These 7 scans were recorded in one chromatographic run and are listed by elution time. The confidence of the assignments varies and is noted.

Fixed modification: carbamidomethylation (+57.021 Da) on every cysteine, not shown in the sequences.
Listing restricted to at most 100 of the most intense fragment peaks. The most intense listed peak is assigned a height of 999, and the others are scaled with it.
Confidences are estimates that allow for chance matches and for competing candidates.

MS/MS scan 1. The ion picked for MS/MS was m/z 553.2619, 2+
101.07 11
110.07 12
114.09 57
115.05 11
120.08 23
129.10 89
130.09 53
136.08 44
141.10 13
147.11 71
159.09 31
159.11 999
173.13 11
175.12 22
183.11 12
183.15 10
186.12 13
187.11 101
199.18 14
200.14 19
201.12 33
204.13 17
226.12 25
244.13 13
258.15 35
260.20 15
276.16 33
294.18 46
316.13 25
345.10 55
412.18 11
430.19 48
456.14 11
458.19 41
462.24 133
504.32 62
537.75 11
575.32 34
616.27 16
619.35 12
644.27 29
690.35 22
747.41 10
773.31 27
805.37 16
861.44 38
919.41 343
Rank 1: SVGGDDIWEK
ID confidence: near certain, 99%
Chemical formula: C48H72N12O18
Theoretical neutral mass: 1104.5088 Da
Identified fragments: a2 159.11; y8 919.41; y3 462.24; b2 187.11; y1-H2O 129.10; y1 147.11; internal GGDD 345.10; y1-NH3 130.09; y2-H2O 258.15; y4 575.32; y2 276.16; immonium W 159.09; internal WE 316.13; b3-H2O 226.12; y5 690.35; y6 805.37; b3 244.13; internal GG 115.05

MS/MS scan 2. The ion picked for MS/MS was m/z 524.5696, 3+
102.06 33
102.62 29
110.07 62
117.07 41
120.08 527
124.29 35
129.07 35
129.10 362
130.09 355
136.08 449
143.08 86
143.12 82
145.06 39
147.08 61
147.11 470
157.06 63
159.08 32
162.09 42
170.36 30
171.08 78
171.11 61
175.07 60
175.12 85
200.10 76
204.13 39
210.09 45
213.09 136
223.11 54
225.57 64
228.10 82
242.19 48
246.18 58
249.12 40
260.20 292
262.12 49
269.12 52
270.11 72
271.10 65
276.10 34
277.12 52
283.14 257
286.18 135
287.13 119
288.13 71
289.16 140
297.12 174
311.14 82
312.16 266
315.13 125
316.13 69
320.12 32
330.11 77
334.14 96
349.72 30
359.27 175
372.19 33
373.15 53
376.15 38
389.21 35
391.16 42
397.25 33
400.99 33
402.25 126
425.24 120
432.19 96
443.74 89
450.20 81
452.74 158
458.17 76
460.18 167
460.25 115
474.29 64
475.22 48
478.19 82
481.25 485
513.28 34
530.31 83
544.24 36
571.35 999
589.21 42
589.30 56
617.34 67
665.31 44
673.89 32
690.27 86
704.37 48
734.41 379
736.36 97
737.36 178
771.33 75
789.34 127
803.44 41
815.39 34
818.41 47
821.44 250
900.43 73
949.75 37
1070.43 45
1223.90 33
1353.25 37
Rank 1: EAM[Oxidation]QMFNSSQIGGR
ID confidence: very likely, 85%
Next best: none of these - long shot, 15%
Chemical formula: C63H102N20O23S2
Theoretical neutral mass: 1570.6868 Da
Identified fragments: immonium F 120.08; y3 289.16; y4 402.25; y1 175.12; y5 530.31; b3-H2O 330.11; b4-H2O 458.17; y6 617.34; y7 704.37; y8 818.41; b5-H2O 589.21; y5-NH3 513.28; a1 102.06; a3 320.12

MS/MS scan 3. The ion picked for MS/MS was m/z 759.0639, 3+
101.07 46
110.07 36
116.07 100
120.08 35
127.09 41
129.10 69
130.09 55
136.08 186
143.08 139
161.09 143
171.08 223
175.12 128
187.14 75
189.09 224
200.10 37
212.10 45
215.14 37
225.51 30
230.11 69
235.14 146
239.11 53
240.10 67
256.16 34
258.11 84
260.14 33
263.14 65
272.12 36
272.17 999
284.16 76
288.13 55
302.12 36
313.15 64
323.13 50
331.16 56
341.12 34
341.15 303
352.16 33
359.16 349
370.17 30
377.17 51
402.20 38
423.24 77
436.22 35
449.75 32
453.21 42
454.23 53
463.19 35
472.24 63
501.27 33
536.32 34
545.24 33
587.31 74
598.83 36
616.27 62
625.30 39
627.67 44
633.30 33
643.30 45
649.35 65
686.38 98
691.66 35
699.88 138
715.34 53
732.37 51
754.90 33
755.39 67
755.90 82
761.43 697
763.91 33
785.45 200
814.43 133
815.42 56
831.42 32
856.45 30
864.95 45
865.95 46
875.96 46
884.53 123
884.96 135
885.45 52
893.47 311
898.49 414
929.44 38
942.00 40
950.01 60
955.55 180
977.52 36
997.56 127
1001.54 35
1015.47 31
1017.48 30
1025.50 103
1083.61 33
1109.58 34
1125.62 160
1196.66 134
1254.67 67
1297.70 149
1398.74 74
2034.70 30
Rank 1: STSTIGTTQTTAQVHPQLFTR
ID confidence: near certain, 99%
Chemical formula: C97H159N29O34
Theoretical neutral mass: 2274.1604 Da
Identified fragments: y6 761.43; y7 898.49; b4-H2O 359.16; y16 2+ 893.47; b2 189.09; b2-H2O 171.08; y9 1125.62; y11 1297.70; a2 161.09; y12 2+ 699.88; y16-NH3 2+ 884.96; y10 1196.66; y14 2+ 814.43; y1 175.12; y8 997.56; b3-H2O 258.11; y13-NH3 2+ iso1 755.90; y3 423.24; internal TI-CO 187.14; y12 1398.74; internal TQ 230.11; y13-NH3 2+ 755.39; y11 2+ 649.35; internal TTQ-H2O 313.15; b5-H2O 472.24; y17 2+ 950.01; internal TTQ 331.16; b4 377.17; immonium Q 101.07; internal TQ-H2O 212.10; y15 2+ 864.95; internal QTTA 402.20; internal AQ 200.10; internal TI 215.14; y10 2+ 598.83; immonium H 110.07; immonium F 120.08; y4 536.32; y13-H2O 2+ 754.90; y13 2+ 763.91; y7 2+ 449.75
Another precursor seems to contribute: VYGNQAVVVSIDPR, charge 2, m/z 758.92; its peaks: b2 263.14; y2 272.17; y5 587.31; b6 633.30; y6 686.38; b7 732.37; y7 785.45; y9 955.55; y10 1083.61; y12 1254.67

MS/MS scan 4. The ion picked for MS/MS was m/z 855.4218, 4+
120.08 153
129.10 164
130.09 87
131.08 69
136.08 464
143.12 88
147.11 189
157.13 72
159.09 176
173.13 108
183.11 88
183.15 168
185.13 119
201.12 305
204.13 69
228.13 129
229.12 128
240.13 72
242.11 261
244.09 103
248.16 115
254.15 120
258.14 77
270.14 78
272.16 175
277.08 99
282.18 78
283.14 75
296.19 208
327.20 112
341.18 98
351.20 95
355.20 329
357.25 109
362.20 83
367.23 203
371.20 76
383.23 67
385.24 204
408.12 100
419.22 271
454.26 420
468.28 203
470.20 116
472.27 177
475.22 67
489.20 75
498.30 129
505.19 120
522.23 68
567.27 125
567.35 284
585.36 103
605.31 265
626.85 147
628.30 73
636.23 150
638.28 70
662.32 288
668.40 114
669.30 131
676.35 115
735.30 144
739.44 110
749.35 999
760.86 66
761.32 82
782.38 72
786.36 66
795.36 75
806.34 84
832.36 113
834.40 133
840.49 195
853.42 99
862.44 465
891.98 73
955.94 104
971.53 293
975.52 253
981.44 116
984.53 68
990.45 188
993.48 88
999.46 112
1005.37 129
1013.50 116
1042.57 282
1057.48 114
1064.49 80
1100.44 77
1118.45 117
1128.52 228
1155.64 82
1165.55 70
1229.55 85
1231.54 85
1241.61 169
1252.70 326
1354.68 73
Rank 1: DIMEM[Oxidation]VAPAGPM[Oxidation]YQAGTLSGNPLAMTAGIHTLK
ID confidence: toss-up, 50%
Next best: DIM[Oxidation]EMVAPAGPM[Oxidation]YQAGTLSGNPLAMTAGIHTLK - toss-up, 40%
Identified fragments under the best match: immonium Y 136.08; y12 1252.70; a2 201.12; y9 971.53; y10 1042.57; y8 840.49; y1 147.11; internal GTL 272.16; y1-H2O 129.10; b5 636.23; y12 2+ 626.85; b6 735.30; y4 498.30; b2 229.12; internal GTL-H2O 254.15; internal PAGPM[Oxidation] 470.20; y6 668.40; y7 739.44; internal MEM[Oxidation] 408.12; y1-NH3 130.09; b7 806.34; y11 1155.64; internal PLA 282.18; internal LSG 258.14; b4 489.20; internal APA 240.13

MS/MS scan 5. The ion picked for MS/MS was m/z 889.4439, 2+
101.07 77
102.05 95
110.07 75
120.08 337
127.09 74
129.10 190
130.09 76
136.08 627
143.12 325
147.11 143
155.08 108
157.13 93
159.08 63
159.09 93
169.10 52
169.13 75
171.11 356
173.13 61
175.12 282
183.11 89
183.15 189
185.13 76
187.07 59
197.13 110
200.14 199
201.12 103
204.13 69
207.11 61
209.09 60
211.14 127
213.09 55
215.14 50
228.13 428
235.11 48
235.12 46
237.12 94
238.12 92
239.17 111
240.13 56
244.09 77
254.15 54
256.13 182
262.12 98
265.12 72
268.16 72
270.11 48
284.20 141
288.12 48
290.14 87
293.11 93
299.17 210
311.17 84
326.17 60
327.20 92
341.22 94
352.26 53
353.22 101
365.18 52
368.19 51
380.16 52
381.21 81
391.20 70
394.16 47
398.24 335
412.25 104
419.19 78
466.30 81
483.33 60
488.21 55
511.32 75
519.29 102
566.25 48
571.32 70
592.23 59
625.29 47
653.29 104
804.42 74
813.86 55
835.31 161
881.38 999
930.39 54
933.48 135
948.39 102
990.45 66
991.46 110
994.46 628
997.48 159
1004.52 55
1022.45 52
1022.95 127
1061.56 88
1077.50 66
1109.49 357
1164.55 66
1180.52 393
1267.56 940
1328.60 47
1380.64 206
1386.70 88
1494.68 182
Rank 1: VAINLSADLPMSFEDR
ID confidence: near certain, 99%
Chemical formula: C77H124N20O26S
Theoretical neutral mass: 1776.8716 Da
Identified fragments: y7 881.38; y11 1267.56; y8 994.46; internal IN 228.13; y10 1180.52; y9 1109.49; b2 171.11; immonium F 120.08; b4 398.24; a2 143.12; y1 175.12; internal AIN 299.17; y12 1380.64; internal IN-CO 200.14; internal LP-CO 183.15; y13 1494.68; b3 284.20; internal LP 211.14; internal AINL 412.25; y5 653.29; internal LS 201.12; immonium E 102.05; internal INL 341.22; internal AI-CO 157.13; internal LS-H2O 183.11; y2 290.14; b4-NH3 381.21; y3 419.19; internal AI 185.13; b5 511.32; internal SA 159.08; internal LS-CO 173.13; internal SF-CO 207.11; a5 483.33; internal DLP 326.17; internal AD 187.07; y4 566.25; internal SF 235.11

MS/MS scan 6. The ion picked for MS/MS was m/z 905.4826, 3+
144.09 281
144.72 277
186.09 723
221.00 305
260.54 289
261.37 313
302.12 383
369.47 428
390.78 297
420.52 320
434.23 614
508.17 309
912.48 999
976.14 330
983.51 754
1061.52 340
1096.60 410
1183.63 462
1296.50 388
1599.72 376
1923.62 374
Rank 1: ANLNYTAQALIISSASIAAFFITADK
ID confidence: toss-up, 60%
Next best: none of these - toss-up, 40%
Identified fragments: y8 912.48; y9 983.51; b2 186.09; y4 434.23; y11 1183.63; y10 1096.60

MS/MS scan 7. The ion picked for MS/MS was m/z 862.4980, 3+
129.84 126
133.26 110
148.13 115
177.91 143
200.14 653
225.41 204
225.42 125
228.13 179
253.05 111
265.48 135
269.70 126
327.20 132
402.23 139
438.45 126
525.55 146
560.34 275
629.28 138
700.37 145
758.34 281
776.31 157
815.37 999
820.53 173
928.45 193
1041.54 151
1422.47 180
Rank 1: NIPINLVLAVVAEVVLLGGAEYYR
ID confidence: toss-up, 60%
Next best: none of these - toss-up, 40%
Identified fragments: y7 815.37; a2 200.14; y6 758.34; y8 928.45; b2 228.13; y9 1041.54; internal NLV 327.20

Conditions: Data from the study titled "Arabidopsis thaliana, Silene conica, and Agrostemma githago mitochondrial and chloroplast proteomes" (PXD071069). Percoll-gradient chloroplasts from rosette leaves; lysis with PreOmics iST buffer, S-trap trypsin digestion; nanoLC (EASY-nLC 1200, Aurora 25 cm C18, 160 min gradient) on Q Exactive HF, positive ESI, data-dependent top-12 MS/MS; label-free quantification. Experimental condition: organism: Arabidopsis thaliana; strain: Col-0; material: purified chloroplasts from rosette leaves; time: about 9 weeks after sowing; medium: potting mix, short day (10 h light); extract: PreOmics iST lysis, S-trap tryptic digest. Digestion: trypsin. Acquired on Q Exactive HF with HCD.